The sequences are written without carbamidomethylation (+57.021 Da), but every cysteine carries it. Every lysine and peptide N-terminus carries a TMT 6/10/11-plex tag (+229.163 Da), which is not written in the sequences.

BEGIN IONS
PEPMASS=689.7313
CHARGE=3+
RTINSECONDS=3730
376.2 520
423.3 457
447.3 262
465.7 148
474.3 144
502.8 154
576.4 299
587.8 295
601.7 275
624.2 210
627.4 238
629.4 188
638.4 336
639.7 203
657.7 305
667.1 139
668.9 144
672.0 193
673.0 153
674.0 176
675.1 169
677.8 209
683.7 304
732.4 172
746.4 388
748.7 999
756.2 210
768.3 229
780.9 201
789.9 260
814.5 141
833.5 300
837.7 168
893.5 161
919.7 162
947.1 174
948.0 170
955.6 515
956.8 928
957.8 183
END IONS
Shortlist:
1. EKEISETSESLK | 0.99
Molecular formula: C81[13C]12H158N17[15N]3O31
Precursor mass error: +0.3 ppm
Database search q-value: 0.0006
Species: Homo sapiens
Precursor neutral mass: 2066.172 Da
Peak annotations: y1 (376.2), b3(2+) (423.3), y6(2+) (447.3), y3 (576.4), b6(2+) (587.8), b7-H2O(2+) (629.4), b7(2+) (638.4), parent-H2O(3+) (683.7), b9(2+) (746.4), b10-H2O(2+) (780.9), b10(2+) (789.9), y6 (893.5)

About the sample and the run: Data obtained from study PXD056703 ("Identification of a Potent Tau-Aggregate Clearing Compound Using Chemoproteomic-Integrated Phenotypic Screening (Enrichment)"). Organism: Homo sapiens. Proteolytic enzyme: trypsin. Instrument used: Orbitrap Fusion Lumos. Fragmentation used: CID. Low-resolution MS/MS; allow 0.5 m/z on fragment masses.